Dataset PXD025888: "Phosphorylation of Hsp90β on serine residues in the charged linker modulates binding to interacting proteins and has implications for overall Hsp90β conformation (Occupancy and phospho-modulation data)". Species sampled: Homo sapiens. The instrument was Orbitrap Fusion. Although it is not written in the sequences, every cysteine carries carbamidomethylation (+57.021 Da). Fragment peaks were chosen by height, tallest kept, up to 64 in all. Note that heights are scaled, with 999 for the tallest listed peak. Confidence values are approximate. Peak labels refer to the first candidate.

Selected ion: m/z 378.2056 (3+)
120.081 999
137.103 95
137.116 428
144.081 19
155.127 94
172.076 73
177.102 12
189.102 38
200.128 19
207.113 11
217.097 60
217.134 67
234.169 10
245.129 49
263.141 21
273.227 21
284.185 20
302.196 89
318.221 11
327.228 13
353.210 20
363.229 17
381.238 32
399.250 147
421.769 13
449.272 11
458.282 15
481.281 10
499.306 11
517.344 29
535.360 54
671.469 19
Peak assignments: 155.127 y1, 302.196 y2, 399.250 y3, 200.128 y3²⁺, 535.360 y4, 671.469 y5, 137.116 y1-H2O, 284.185 y2-H2O, 381.238 y3-H2O, 517.344 y4-H2O, 217.097 b2-H3PO4, 217.134 internal PF-CO, 234.169 internal K(+8.01)P, 245.129 internal PF, 273.227 internal K(+8.01)K(+8.01), 120.081 immonium F
Shortlist:
* FS(+79.97)FK(+8.01)K(+8.01)PFK(+8.01), almost certain
Mods: phosphorylation on S2, a heavy SILAC label on K4, a heavy SILAC label on K5 and a heavy SILAC label on K8
Formula: C35[13C]18H78N5[15N]6O13P
Calculated mass: 1131.5944 Da
Bond coverage: 5 of 7
From protein: MARCKS-related protein (MARCKSL1, P49006)
Taxon: Homo sapiens
Precursor neutral mass: 1131.595 Da